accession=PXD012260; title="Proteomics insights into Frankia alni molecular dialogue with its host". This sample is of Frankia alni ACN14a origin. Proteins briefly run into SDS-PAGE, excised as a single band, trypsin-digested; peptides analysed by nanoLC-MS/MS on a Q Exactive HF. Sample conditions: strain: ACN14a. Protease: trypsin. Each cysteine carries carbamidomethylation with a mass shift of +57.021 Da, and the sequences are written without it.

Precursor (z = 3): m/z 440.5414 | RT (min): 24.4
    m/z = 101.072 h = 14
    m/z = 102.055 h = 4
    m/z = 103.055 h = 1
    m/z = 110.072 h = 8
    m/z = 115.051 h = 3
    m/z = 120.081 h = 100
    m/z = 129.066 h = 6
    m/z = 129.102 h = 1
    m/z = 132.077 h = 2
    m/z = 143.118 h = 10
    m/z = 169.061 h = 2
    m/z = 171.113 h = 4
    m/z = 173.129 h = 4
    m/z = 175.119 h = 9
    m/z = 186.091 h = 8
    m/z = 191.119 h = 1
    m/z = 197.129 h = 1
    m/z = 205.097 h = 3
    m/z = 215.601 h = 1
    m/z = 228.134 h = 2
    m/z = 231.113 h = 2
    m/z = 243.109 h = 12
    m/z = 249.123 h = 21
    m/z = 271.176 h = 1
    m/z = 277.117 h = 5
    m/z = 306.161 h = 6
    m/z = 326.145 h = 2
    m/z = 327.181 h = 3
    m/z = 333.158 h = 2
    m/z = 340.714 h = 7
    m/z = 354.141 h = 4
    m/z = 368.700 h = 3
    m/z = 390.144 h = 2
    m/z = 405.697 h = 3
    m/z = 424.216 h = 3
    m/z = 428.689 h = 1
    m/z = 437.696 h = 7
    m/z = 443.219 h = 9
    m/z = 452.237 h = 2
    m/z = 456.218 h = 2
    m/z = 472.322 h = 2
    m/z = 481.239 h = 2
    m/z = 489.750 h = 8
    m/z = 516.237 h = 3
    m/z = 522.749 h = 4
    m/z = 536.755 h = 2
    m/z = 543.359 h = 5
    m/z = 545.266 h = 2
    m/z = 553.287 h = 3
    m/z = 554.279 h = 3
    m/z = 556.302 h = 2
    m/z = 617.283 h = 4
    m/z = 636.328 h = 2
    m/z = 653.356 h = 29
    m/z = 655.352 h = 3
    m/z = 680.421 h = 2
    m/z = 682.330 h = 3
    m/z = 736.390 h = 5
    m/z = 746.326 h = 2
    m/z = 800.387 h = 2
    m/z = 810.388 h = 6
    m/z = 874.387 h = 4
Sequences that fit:
#1 GAFGIGAETGHM[Oxidation]R (very likely)
#2 FEGGQM[Oxidation]PLHMR as its M+1 isotope (long shot)
The evidence is split between these peptides.
PTMs: oxidation on M12
Monoisotopic mass: 1318.6088 Da
Backbone bonds with an ion: 8 of 12
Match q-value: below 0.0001
Protein's organism: Frankia alni
Interpreted peaks (first sequence): 175.119 -> y1 | 516.237 -> y4 | 617.283 -> y5 | 746.326 -> y6 | 874.387 -> y8 | 437.696 -> y8++ | 522.749 -> y10++ | 129.066 -> b2 | 333.158 -> b4 | 452.237 -> y4-CH4SO | 553.287 -> y5-CH4SO | 682.330 -> y6-CH4SO | 810.388 -> y8-CH4SO | 405.697 -> y8-CH4SO++ | 428.689 -> y8-H2O++ | 101.072 -> a2 | 143.118 -> GI-CO internal | 171.113 -> GI internal | 205.097 -> FG internal | 228.134 -> GIG internal | 102.055 -> imm. E | 110.072 -> imm. H | 120.081 -> imm. F